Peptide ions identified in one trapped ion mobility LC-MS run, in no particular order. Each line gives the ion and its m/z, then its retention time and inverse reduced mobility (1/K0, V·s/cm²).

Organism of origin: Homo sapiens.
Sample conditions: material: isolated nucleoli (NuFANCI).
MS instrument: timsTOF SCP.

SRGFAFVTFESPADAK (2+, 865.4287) RT 40.5 min; 1/K0 = 1.094
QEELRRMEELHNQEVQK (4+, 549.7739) RT 19.1 min; 1/K0 = 0.832
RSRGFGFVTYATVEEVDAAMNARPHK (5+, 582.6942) RT 43.1 min; 1/K0 = 0.867
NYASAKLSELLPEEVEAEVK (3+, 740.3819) RT 46.0 min; 1/K0 = 1.001
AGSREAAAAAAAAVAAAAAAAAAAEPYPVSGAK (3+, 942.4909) RT 54.9 min; 1/K0 = 1.078
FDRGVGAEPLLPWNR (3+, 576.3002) RT 41.4 min; 1/K0 = 0.805
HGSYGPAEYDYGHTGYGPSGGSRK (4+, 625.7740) RT 18.2 min; 1/K0 = 0.909
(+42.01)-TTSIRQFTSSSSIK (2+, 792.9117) RT 33.1 min; 1/K0 = 1.071
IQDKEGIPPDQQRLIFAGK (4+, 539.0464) RT 30.6 min; 1/K0 = 0.865
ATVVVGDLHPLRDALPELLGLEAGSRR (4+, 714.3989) RT 53.3 min; 1/K0 = 0.989
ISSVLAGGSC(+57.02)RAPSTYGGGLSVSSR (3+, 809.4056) RT 31.7 min; 1/K0 = 0.950
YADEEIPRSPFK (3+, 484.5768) RT 28.7 min; 1/K0 = 0.817
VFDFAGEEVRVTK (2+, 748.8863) RT 34.8 min; 1/K0 = 1.051
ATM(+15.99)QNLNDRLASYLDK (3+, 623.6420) RT 34.7 min; 1/K0 = 0.849
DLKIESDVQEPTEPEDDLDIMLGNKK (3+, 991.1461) RT 44.1 min; 1/K0 = 1.142
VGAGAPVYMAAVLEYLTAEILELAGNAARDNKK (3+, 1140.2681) RT 65.2 min; 1/K0 = 1.268
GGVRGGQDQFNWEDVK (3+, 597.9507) RT 29.9 min; 1/K0 = 0.811
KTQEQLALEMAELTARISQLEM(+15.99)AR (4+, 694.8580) RT 56.0 min; 1/K0 = 0.934
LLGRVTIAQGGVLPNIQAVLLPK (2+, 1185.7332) RT 56.9 min; 1/K0 = 1.358
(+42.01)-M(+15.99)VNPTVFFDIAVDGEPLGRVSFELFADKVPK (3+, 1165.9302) RT 63.7 min; 1/K0 = 1.208
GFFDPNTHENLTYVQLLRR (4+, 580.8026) RT 44.2 min; 1/K0 = 0.877
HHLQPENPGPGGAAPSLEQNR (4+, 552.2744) RT 19.2 min; 1/K0 = 0.885
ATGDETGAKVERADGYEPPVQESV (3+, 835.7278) RT 27.0 min; 1/K0 = 0.931
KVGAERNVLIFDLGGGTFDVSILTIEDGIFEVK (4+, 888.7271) RT 63.2 min; 1/K0 = 1.072
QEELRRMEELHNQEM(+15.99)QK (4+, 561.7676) RT 17.3 min; 1/K0 = 0.829
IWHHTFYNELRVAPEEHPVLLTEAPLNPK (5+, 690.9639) RT 41.7 min; 1/K0 = 0.971
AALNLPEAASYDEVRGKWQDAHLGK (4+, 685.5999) RT 38.0 min; 1/K0 = 0.903
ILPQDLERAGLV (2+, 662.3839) RT 42.8 min; 1/K0 = 0.965
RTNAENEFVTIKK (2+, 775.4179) RT 18.7 min; 1/K0 = 1.029
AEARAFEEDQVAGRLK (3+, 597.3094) RT 23.0 min; 1/K0 = 0.870
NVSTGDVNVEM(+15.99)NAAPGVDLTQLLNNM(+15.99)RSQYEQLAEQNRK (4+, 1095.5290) RT 47.7 min; 1/K0 = 1.199
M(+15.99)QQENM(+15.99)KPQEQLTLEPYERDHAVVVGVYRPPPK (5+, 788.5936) RT 33.2 min; 1/K0 = 0.975
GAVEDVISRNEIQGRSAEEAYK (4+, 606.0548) RT 29.1 min; 1/K0 = 0.834